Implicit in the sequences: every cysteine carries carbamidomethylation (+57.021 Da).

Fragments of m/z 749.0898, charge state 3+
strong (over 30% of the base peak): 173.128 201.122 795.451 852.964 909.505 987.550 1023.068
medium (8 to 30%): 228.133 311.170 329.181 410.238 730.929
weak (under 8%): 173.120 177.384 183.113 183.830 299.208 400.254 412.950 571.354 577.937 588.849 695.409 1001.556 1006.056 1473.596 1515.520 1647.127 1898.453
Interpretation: TVAGVIDEALTTVFRTPVVTR - fairly confident, 90%
Modifications: none | Elemental formula: C100H169N27O31 | Mass error: -0.1 ppm | Matched intensity: 89% | Taxon: Mycolicibacterium smegmatis | Stretches of unproven order: T1-V2, L10-T16, P17-R21
Peak labels:
- 571.35: y5
- 695.41: y12++
- 730.93: y13++
- 795.45: y14++
- 852.96: y15++
- 909.51: y16++
- 987.55: y18++
- 1023.07: y19++
- 201.12: b2
- 329.18: b4
- 183.11: b2-H2O
- 311.17: b4-H2O
- 410.24: b5-H2O
- 173.13: a2
- 228.13: internal VAG

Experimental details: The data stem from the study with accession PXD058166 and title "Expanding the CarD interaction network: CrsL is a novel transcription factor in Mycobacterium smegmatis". Source species: Mycolicibacterium smegmatis. The sample: material: cells; genotype: ApeB-FLAG; treatment: anhydrotetracycline induction; dose: 10 ng/mL anhydrotetracycline; time: stationary phase (24 h); medium: Middlebrook 7H9 with 0.2% glycerol and 0.05% Tween 80; extract: anti-FLAG immunoprecipitation eluate. Digest: trypsin. For these measurements the instrument was Orbitrap Fusion Lumos and fragmentation was done by HCD.